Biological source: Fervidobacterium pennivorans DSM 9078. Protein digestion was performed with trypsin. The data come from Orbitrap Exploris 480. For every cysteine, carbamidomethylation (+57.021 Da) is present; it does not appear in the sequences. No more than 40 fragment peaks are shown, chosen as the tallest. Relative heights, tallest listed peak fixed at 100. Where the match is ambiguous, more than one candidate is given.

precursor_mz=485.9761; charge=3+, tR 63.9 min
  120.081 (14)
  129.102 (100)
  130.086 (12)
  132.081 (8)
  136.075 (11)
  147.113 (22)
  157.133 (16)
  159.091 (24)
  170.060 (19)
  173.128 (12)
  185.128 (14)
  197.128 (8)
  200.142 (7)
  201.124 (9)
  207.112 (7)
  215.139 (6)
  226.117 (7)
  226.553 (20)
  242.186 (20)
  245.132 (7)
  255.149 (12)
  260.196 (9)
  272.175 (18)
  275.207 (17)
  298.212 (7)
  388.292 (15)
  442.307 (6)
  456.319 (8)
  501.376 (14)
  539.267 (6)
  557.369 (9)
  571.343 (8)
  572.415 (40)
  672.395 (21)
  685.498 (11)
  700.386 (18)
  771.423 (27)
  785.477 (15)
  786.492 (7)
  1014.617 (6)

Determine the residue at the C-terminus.
K (lysine).

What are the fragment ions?
147.113 y1+ | 275.207 y2+ | 388.292 y3+ | 501.376 y4+ | 572.415 y5+ | 685.498 y6+ | 1014.617 y9+ | 242.186 b2+ | 442.307 b4+ | 571.343 b5+ | 700.386 b6+ | 771.423 b7+ | 129.102 y1-H2O+ | 130.086 y1-NH3+ | 298.212 int. IAI

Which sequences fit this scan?
KITVEEAIAILKK
Probability: 99%
Could also be: n/a
Likely interfering peptide: WLDTPVIK [z=2] - 260.196 y2+ | 456.319 y4+ | 557.369 y5+ | 672.395 y6+ | 785.477 y7+